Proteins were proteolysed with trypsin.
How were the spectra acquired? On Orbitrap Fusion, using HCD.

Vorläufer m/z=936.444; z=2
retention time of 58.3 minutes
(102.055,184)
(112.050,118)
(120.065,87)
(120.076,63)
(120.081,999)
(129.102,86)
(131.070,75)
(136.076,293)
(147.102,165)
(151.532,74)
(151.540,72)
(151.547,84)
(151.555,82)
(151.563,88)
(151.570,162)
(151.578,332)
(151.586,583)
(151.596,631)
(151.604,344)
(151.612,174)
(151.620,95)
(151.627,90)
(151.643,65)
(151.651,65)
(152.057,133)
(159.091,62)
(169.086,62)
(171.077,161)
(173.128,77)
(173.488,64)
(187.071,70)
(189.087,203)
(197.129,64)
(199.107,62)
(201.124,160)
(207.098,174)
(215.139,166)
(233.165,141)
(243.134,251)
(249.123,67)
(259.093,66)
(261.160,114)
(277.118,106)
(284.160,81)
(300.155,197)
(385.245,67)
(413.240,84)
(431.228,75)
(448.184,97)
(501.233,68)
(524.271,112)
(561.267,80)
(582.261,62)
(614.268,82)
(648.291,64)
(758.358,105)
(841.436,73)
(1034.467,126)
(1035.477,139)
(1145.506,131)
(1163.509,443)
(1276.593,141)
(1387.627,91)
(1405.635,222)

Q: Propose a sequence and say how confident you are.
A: LEGLTDEFEELEFLST
Est. probability: 99%

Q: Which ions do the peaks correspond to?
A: 120.065 = y1; 207.098 = y2; 243.134 = b2; 300.155 = b3; 413.240 = b4; 758.358 = b7; 1034.467 = b9; 1163.509 = b10; 1276.593 = b11; 1405.635 = b12; 102.055 = y1-H2O; 189.087 = y2-H2O; 1145.506 = b10-H2O; 1387.627 = b12-H2O; 215.139 = a2; 385.245 = a4; 120.081 = F immonium; 1035.477 = b9 M+1

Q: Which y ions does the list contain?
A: y1 and y2.

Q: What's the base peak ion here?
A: The ion observed at m/z 120.081 is F immonium. It represents the immonium ion of phenylalanine.

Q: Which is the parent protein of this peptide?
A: Acidic leucine-rich nuclear phosphoprotein 32 family member A (ANP32A, P39687), residues 34 to 49.